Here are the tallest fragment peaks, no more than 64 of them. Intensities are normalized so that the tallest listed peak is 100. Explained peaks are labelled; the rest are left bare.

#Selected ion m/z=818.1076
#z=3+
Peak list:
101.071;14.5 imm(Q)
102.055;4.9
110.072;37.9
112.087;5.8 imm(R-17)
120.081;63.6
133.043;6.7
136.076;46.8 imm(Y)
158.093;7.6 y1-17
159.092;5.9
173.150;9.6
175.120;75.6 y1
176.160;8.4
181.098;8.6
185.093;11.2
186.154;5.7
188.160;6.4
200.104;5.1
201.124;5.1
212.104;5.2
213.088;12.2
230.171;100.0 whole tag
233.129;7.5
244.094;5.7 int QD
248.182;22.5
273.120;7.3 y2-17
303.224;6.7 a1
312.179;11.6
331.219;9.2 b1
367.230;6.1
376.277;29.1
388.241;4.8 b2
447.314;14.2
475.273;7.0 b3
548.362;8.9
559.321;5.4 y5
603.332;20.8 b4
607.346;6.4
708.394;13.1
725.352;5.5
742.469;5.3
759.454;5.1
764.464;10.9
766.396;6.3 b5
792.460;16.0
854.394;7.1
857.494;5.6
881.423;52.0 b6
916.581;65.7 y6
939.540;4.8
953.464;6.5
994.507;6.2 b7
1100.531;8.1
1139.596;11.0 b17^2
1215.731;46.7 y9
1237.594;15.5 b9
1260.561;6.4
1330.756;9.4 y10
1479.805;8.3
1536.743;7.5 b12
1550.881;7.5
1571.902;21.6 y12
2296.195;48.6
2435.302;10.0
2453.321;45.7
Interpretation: [TMT6plex]-TGSQYDIQDAIDK[TMT6plex]GLVDR (confidence 99%)
Share of listed intensity explained: 52%
Bond coverage: 12 of 17
Measured neutral mass: 2451.301 Da
Stretches of unproven order: A10-D12, G14-D17

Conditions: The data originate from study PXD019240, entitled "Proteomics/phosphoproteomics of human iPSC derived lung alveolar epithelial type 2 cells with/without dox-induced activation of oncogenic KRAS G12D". Sampled organism(s): Homo sapiens. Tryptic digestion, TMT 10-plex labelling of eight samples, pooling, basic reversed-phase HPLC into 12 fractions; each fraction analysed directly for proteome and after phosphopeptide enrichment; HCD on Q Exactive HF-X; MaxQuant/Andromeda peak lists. The sample: strain: iPSC line with NKX2-1 GFP and SFTPC tdTomato reporters; material: iPSC-derived alveolar epithelial type 2 cells; genotype: doxycycline-inducible KRAS G12D in AAVS1; extract: whole proteome; tmt mix: doxycycline vs vehicle. Protease for the digest: trypsin. The mass spectrometer used for acquisition was Q Exactive HF-X. The peak lists were processed by MaxQuant, which moves fragments of known charge to their 1+ m/z.